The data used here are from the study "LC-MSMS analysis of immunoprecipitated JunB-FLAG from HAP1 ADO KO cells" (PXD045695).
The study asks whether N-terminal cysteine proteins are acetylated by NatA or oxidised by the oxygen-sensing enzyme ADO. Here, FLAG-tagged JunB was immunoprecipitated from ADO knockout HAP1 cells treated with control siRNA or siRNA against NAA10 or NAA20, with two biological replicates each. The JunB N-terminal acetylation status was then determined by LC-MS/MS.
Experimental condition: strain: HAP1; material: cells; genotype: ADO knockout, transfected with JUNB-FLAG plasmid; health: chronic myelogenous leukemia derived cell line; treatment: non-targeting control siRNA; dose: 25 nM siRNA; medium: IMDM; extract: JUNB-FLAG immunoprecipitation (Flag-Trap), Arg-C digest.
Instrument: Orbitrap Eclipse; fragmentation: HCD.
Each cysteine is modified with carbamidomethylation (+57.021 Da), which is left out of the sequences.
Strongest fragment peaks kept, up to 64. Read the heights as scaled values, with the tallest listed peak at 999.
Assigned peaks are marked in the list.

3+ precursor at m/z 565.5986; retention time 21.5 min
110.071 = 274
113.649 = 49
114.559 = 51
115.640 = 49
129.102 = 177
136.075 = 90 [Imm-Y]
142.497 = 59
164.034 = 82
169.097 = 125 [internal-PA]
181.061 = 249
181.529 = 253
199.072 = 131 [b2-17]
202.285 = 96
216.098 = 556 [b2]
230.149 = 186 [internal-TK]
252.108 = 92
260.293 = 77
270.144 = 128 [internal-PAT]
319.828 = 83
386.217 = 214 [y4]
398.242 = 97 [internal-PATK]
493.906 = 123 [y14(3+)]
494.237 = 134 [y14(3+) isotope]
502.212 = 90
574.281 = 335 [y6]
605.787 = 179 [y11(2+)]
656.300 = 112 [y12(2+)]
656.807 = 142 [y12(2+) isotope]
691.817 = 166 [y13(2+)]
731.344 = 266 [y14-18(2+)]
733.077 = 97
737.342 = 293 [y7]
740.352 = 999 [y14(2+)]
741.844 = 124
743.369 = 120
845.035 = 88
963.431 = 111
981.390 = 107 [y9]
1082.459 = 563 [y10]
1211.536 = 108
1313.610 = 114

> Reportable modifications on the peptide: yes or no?
None.

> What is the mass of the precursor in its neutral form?
1693.774 Da, where the mass equals 3 times (m/z − 1.00728).

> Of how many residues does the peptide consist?
16 residues long.

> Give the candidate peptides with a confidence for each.
SQPATKTEDYGMGPGR (0.99)